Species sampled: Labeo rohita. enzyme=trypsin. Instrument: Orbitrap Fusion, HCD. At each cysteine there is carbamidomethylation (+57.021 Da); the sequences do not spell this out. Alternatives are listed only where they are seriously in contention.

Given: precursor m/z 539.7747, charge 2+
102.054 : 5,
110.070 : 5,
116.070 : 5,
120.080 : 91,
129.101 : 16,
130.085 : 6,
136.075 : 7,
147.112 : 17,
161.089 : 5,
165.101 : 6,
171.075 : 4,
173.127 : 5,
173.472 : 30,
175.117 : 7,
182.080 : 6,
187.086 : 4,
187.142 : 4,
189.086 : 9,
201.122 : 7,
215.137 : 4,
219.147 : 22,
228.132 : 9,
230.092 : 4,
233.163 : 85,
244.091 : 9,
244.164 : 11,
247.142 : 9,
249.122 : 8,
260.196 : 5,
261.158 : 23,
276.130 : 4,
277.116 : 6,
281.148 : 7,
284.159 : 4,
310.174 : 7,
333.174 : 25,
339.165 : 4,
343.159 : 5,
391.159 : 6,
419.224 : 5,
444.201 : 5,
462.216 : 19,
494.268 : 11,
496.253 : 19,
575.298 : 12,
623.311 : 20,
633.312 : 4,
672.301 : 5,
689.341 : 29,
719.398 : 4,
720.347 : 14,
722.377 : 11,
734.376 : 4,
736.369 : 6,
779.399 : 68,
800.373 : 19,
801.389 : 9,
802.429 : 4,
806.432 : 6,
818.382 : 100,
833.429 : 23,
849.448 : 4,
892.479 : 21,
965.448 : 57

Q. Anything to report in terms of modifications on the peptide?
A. No, there is none to report.

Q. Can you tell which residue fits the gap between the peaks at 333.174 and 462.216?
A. The residue matching the gap of 129.042 is glutamate (E), residue mass 129.043.

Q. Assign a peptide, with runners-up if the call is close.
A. LFENLEGEK (prob. 99%)

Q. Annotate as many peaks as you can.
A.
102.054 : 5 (immonium E),
110.070 : 5 (?),
116.070 : 5 (?),
120.080 : 91 (immonium F),
129.101 : 16 (y1-H2O),
130.085 : 6 (y1-NH3),
136.075 : 7 (?),
147.112 : 17 (y1),
161.089 : 5 (?),
165.101 : 6 (?),
171.075 : 4 (?),
173.127 : 5 (?),
173.472 : 30 (?),
175.117 : 7 (?),
182.080 : 6 (?),
187.086 : 4 (?),
187.142 : 4 (?),
189.086 : 9 (?),
201.122 : 7 (?),
215.137 : 4 (?),
219.147 : 22 (?),
228.132 : 9 (internal-NL),
230.092 : 4 (?),
233.163 : 85 (a2),
244.091 : 9 (internal-EN),
244.164 : 11 (?),
247.142 : 9 (?),
249.122 : 8 (internal-FE-CO),
260.196 : 5 (?),
261.158 : 23 (b2),
276.130 : 4 (?),
277.116 : 6 (internal-FE),
281.148 : 7 (?),
284.159 : 4 (?),
310.174 : 7 (?),
333.174 : 25 (y3),
339.165 : 4 (?),
343.159 : 5 (?),
391.159 : 6 (internal-FEN),
419.224 : 5 (?),
444.201 : 5 (y4-H2O),
462.216 : 19 (y4),
494.268 : 11 (?),
496.253 : 19 (?),
575.298 : 12 (y5),
623.311 : 20 (?),
633.312 : 4 (?),
672.301 : 5 (?),
689.341 : 29 (y6),
719.398 : 4 (?),
720.347 : 14 (?),
722.377 : 11 (?),
734.376 : 4 (?),
736.369 : 6 (?),
779.399 : 68 (?),
800.373 : 19 (y7-H2O),
801.389 : 9 (?),
802.429 : 4 (?),
806.432 : 6 (?),
818.382 : 100 (y7),
833.429 : 23 (?),
849.448 : 4 (?),
892.479 : 21 (?),
965.448 : 57 (y8)

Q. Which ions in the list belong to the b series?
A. b2.

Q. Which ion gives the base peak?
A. At m/z 818.382: y7, corresponding to the last 7 residues (ENLEGEK), charge 1+.